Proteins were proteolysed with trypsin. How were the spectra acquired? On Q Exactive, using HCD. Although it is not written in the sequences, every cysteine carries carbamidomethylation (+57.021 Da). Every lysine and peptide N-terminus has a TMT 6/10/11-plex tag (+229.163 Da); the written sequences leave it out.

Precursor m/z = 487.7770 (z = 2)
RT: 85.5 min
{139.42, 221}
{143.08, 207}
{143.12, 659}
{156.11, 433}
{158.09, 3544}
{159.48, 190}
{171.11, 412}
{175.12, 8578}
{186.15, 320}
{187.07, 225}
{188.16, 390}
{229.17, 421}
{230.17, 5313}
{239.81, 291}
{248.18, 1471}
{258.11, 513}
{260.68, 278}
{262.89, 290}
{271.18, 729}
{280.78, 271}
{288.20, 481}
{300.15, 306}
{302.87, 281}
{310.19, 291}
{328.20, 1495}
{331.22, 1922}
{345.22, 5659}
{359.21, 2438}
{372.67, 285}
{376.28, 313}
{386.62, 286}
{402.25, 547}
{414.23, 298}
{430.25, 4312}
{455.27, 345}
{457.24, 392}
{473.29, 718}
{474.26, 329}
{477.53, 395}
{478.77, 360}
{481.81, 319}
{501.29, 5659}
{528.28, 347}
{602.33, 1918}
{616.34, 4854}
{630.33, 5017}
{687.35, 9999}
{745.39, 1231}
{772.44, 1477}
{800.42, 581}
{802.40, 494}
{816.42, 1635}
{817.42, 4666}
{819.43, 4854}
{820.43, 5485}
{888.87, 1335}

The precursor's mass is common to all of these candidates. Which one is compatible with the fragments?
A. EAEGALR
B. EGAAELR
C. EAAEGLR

Candidate C: EAAEGLR. Matching b and y ions: 7 for A, 6 for B and 10 for C.

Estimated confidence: 99%
Peak annotations: 143.08 is int(AA), 143.12 is int(GL-CO), 158.09 is y1-NH3, 171.11 is int(GL), 175.12 is y1, 187.07 is int(EG), 230.17 is whole tag, 258.11 is int(AEG), 271.18 is y2-NH3, 288.20 is y2, 300.15 is int(EGL), 328.20 is y3-NH3, 331.22 is a1, 345.22 is y3, 359.21 is b1, 402.25 is a2, 430.25 is b2, 457.24 is y4-NH3, 473.29 is a3, 474.26 is y4, 478.77 is precursor-H2O++, 501.29 is b3, 528.28 is y5-NH3, 602.33 is a4, 616.34 is y6, 630.33 is b4, 687.35 is b5